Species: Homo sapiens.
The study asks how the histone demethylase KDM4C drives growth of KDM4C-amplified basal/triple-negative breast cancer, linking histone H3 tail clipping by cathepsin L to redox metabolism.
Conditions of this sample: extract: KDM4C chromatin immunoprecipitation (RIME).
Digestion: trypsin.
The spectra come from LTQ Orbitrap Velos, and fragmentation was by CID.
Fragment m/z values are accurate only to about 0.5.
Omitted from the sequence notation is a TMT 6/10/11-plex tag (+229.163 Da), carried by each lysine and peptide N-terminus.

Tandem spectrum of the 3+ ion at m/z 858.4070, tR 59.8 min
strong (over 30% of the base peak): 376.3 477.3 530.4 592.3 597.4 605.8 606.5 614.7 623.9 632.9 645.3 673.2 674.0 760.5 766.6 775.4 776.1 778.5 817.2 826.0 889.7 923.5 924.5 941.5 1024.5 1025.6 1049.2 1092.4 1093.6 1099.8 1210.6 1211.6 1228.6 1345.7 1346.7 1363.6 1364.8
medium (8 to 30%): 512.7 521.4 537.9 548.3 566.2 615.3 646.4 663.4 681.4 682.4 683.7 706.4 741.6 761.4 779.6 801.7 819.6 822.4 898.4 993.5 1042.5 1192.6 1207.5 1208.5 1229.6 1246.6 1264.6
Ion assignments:
376.3	y1 +K
477.3	y2 +T
548.3	y3 +A
663.4	y4 +D
778.5	y5 +D
941.5	y6 +Y
1042.5	y7 +T
1228.6	y8 +W
521.4	b2 +QY
592.3	b3 +A
706.4	b4 +N
537.9	b8²⁺
1246.6	b10 +DG
623.9	b10²⁺
1345.7	b11 +V
673.2	b11²⁺
766.6	b12²⁺ +W
817.2	b13²⁺ +T
898.4	b14²⁺ +Y
1049.2	b17²⁺ +DDA
1099.8	b18²⁺ +T
741.6	y11-H2O²⁺
819.6	y13-H2O²⁺
779.6	y5 M+1
1229.6	y8 M+1
1346.7	b11 M+1
Shortlist:
#1 QYANDN(-17.03)GVDGVWTYDDATK: 0.55
#2 QYAN(-17.03)DNGVDGVWTYDDATK: 0.10
#3 another sequence or form: 0.35
Precursor neutral mass: 2572.199 Da